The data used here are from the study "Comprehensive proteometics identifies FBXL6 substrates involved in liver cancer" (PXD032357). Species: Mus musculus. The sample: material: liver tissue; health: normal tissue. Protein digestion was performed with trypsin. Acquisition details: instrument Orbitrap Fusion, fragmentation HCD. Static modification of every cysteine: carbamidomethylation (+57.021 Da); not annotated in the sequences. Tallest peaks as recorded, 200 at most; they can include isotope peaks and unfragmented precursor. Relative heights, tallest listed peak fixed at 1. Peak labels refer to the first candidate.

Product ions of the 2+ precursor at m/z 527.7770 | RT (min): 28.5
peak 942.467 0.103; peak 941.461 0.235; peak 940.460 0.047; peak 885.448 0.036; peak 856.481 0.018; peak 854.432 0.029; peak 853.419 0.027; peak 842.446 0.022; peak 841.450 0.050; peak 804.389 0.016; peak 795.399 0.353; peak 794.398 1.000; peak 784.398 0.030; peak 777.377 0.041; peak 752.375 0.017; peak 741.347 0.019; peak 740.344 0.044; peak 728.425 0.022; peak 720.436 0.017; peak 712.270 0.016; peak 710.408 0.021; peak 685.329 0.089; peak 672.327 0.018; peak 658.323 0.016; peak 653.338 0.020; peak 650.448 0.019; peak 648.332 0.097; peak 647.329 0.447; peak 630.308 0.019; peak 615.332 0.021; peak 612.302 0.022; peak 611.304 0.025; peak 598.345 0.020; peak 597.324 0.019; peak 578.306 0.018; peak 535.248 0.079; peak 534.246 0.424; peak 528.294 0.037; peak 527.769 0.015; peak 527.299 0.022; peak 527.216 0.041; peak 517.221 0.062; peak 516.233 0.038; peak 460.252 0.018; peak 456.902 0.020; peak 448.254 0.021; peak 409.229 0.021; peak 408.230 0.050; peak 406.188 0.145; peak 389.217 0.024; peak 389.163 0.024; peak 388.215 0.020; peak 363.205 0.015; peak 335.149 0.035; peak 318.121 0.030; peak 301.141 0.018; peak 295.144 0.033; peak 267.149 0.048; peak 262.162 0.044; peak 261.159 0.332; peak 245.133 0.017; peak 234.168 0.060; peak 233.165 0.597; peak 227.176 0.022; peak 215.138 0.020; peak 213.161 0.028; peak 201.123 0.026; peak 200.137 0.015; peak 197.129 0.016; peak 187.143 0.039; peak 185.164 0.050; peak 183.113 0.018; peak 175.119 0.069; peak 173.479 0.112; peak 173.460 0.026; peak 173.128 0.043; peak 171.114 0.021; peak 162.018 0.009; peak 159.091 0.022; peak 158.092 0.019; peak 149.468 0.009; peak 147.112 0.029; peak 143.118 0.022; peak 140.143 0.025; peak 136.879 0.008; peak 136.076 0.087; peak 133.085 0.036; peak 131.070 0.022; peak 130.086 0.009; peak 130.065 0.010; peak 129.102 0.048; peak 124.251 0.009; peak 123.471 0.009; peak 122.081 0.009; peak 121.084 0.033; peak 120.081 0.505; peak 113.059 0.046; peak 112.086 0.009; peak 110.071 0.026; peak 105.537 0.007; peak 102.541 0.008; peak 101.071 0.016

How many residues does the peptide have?
Number of residues: 8.

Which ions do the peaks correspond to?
{"175.119": "y_1", "335.149": "y_2", "406.188": "y_3", "534.246": "y_4", "647.329": "y_5", "794.398": "y_6", "941.461": "y_7", "261.159": "b_2", "408.230": "b_3", "158.092": "y_1-NH3", "318.121": "y_2-NH3", "389.163": "y_3-NH3", "516.233": "y_4-H2O", "517.221": "y_4-NH3", "630.308": "y_5-NH3", "777.377": "y_6-NH3", "233.165": "a_2", "267.149": "internal FF-CO", "295.144": "internal FF", "389.217": "internal FIQ", "460.252": "internal FIQA", "101.071": "immonium Q", "112.086": "immonium R-NH3", "120.081": "immonium F", "121.084": "immonium F+i", "234.168": "a_2+i", "262.162": "b_2+i", "409.229": "b_3+i", "535.248": "y_4+i", "648.332": "y_5+i", "795.399": "y_6+i", "942.467": "y_7+i"}

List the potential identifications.
LFFIQACR
Posterior probability: 0.99

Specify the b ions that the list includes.
b2 and b3.

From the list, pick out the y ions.
y1, y2, y3, y4, y5, y6 and y7.